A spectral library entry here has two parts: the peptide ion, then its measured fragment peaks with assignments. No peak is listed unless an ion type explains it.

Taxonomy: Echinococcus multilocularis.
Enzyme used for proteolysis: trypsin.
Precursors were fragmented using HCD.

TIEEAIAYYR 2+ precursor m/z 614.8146
```
• 86.097 | 53 = Imm-L/I
• 102.055 | 9 = Imm-E
• 136.076 | 15 = Imm-Y
• 158.092 | 5 = y(1)-17
• 175.119 | 35 = y(1)
• 187.144 | 100 = a(2)
• 215.139 | 20 = b(2)
• 321.155 | 5 = y(2)-17
• 501.245 | 5 = y(3)
• 572.282 | 13 = y(4)
• 685.366 | 7 = y(5)
• 756.405 | 6 = y(6)
• 1014.488 | 9 = y(8)
```
ID confidence: 99%

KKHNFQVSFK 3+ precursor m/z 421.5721
```
• 101.071 | 9 = Imm-Q
• 110.072 | 37 = Imm-H
• 120.081 | 100 = Imm-F
• 129.103 | 82 = b(2)^2+
• 130.087 | 41 = y(1)-17
• 147.113 | 47 = y(1)
• 228.134 | 5 = int(QV)
• 240.171 | 6 = b(2)-17
• 246.141 | 5 = b(4)-17^2+
• 252.109 | 9 = int(HN)
• 276.136 | 4 = int(FQ)
• 276.172 | 5 = y(2)-18
• 294.182 | 19 = y(2)
• 315.167 | 4 = int(QVS)
• 319.674 | 5 = b(5)-17^2+
• 328.187 | 5 = b(5)^2+
• 381.213 | 31 = y(3)
• 383.703 | 10 = b(6)-17^2+
• 433.235 | 4 = b(7)-17^2+
• 476.756 | 7 = b(8)-17^2+
• 480.282 | 24 = y(4)
• 491.272 | 4 = b(4)-17
• 503.762 | 5 = y(8)^2+
• 559.292 | 4 = y(9)-17^2+
• 591.315 | 17 = y(5)-17
• 608.339 | 5 = y(5)
• 869.443 | 4 = y(7)
```
ID confidence: 99%

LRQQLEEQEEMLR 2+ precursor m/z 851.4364
```
• 157.109 | 8 = y(1)-18
• 158.092 | 17 = y(1)-17
• 175.119 | 100 = y(1)
• 253.166 | 57 = b(2)-17
• 258.108 | 7 = int(EQ)
• 259.092 | 9 = int(EE)
• 270.192 | 26 = b(2)
• 271.176 | 18 = y(2)-17
• 288.204 | 11 = y(2)
• 381.224 | 11 = b(3)-17
• 398.252 | 13 = b(3)
• 402.218 | 11 = y(3)-17
• 419.245 | 41 = y(3)
• 509.284 | 8 = b(4)-17
• 526.313 | 9 = b(4)
• 548.287 | 32 = y(4)
• 577.793 | 12 = b(9)^2+
• 639.396 | 9 = b(5)
• 642.313 | 9 = b(10)^2+
• 677.334 | 12 = y(5)
• 707.834 | 18 = b(11)^2+
• 768.435 | 30 = b(6)
• 786.372 | 23 = y(12)-17^2+
• 794.885 | 8 = y(12)^2+
• 805.387 | 35 = y(6)
• 842.432 | 21 = parent-18^2+
• 842.924 | 36 = parent-17^2+
• 897.479 | 31 = b(7)
• 934.426 | 44 = y(7)
• 1025.544 | 11 = b(8)
• 1063.470 | 35 = y(8)
• 1126.581 | 10 = a(9)
• 1154.579 | 26 = b(9)
• 1176.565 | 32 = y(9)
• 1283.626 | 36 = b(10)
• 1287.602 | 8 = y(10)-17
• 1304.605 | 16 = y(10)
• 1414.669 | 22 = b(11)
• 1432.663 | 29 = y(11)
• 1499.748 | 20 = a(12)
• 1527.776 | 17 = b(12)
```
ID confidence: 99%

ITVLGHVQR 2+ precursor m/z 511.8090
```
• 72.082 | 56 = Imm-V
• 74.061 | 8 = Imm-T
• 84.045 | 11 = Imm-Q-17
• 86.097 | 100 = Imm-L/I
• 101.071 | 9 = Imm-Q
• 110.072 | 17 = Imm-H
• 173.128 | 35 = int(TV-28)
• 175.119 | 40 = y(1)
• 187.144 | 42 = a(2)
• 195.089 | 7 = int(GH)
• 197.128 | 55 = b(2)-18
• 201.123 | 23 = int(TV)
• 215.139 | 42 = b(2)
• 270.156 | 13 = y(4)^2+
• 296.197 | 43 = b(3)-18
• 298.666 | 16 = y(5)^2+
• 303.177 | 14 = y(2)
• 314.207 | 9 = b(3)
• 355.209 | 33 = y(6)^2+
• 402.247 | 19 = y(3)
• 404.743 | 14 = y(7)^2+
• 407.240 | 6 = int(VLGH)
• 455.269 | 15 = y(8)^2+
• 539.301 | 20 = y(4)
• 579.300 | 7 = y(5)-17
• 596.325 | 97 = y(5)
• 692.379 | 5 = y(6)-17
• 709.409 | 78 = y(6)
• 808.480 | 48 = y(7)
• 909.527 | 22 = y(8)
```
ID confidence: 99%

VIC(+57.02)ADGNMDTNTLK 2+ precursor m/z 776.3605
```
• 129.103 | 14 = y(1)-18
• 130.086 | 8 = y(1)-17
• 133.043 | 66 = Imm-C(cam)
• 147.113 | 14 = y(1)
• 185.165 | 100 = a(2)
• 204.080 | 44 = int(C(+57.02)A-28)
• 213.159 | 32 = b(2)
• 216.098 | 5 = int(TN)
• 232.075 | 26 = int(C(+57.02)A)
• 260.198 | 9 = y(2)
• 274.122 | 7 = int(IC(+57.02))
• 287.098 | 4 = int(DGN)
• 347.101 | 32 = int(C(+57.02)AD)
• 361.243 | 10 = y(3)
• 373.192 | 16 = b(3)
• 404.125 | 5 = int(C(+57.02)ADG)
• 432.172 | 5 = int(DTNT)
• 458.262 | 3 = y(4)-17
• 475.286 | 13 = y(4)
• 558.327 | 4 = y(5)-18
• 576.335 | 29 = y(5)
• 661.278 | 6 = y(12)-18^2+
• 674.338 | 3 = y(6)-17
• 691.361 | 25 = y(6)
• 822.401 | 16 = y(7)
• 919.417 | 5 = y(8)-17
• 936.446 | 8 = y(8)
• 976.443 | 5 = y(9)-17
• 993.466 | 39 = y(9)
• 1090.490 | 5 = y(10)-18
• 1091.469 | 9 = y(10)-17
• 1108.494 | 46 = y(10)
• 1162.514 | 6 = y(11)-17
• 1179.528 | 30 = y(11)
• 1322.531 | 6 = y(12)-17
• 1339.562 | 25 = y(12)
```
ID confidence: 99%

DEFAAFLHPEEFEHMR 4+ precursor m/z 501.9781
```
• 143.082 | 6 = int(AA)
• 175.119 | 13 = y(1)
• 191.118 | 50 = int(FA-28)
• 199.107 | 7 = int(PE-28)
• 217.082 | 84 = a(2)
• 219.113 | 27 = int(FA)
• 222.113 | 6 = y(3)^2+
• 223.155 | 10 = int(LH-28)
• 227.103 | 7 = int(PE)
• 235.119 | 10 = int(HP)
• 245.077 | 45 = b(2)
• 251.151 | 16 = int(LH)
• 290.150 | 15 = int(FAA)
• 306.159 | 8 = y(2)
• 398.219 | 16 = int(FLH)
• 404.514 | 6 = y(9)^3+
• 443.218 | 19 = y(3)
• 469.256 | 11 = int(AFLH)
• 537.738 | 30 = y(8)^2+
• 572.262 | 7 = y(4)
• 597.262 | 20 = y(9)-18^2+
• 606.265 | 17 = y(9)^2+
• 719.329 | 13 = y(5)
• 736.341 | 5 = y(11)^2+
• 769.314 | 4 = int(PEEFEH)
• 771.860 | 12 = y(12)^2+
• 807.380 | 6 = y(13)^2+
• 848.368 | 15 = y(6)
• 977.416 | 15 = y(7)
• 1057.442 | 7 = y(8)-17
• 1074.468 | 100 = y(8)
• 1211.536 | 8 = y(9)
```
ID confidence: 99%